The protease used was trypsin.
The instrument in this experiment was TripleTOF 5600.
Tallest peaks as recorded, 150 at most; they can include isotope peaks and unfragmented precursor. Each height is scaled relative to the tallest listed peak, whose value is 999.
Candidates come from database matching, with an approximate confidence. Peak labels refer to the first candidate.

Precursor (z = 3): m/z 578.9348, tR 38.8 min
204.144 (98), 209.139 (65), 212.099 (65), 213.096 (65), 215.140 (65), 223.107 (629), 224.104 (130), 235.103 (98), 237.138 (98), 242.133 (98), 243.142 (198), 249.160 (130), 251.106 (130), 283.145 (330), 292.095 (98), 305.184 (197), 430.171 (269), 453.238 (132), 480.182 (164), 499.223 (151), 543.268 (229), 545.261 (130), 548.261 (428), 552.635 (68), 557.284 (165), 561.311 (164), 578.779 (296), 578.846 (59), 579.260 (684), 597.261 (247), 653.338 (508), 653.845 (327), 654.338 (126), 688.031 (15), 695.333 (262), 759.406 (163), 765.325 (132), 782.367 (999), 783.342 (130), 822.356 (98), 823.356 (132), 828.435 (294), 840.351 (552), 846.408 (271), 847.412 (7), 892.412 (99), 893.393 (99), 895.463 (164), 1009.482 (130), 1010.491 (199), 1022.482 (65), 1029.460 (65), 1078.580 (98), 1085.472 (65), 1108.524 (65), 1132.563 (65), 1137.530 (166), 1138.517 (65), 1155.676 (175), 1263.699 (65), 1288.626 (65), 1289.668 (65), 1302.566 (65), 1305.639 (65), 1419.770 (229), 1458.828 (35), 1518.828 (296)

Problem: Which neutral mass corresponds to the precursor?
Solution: 1733.783 Da, i.e. (m/z − 1.00728) × 3.

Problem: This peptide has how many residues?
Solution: A total of 16 residues.

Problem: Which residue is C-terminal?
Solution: Lysine [K].

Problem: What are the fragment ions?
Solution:
305.184,y3
548.261,y5
695.333,y6
782.367,y7
895.463,y8
1010.491,y9
1138.517,y10
597.261,b6
840.351,b8
1302.566,b12
480.182,b5-H2O

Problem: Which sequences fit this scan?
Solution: GHTDSVQDISFDQTGK - near certain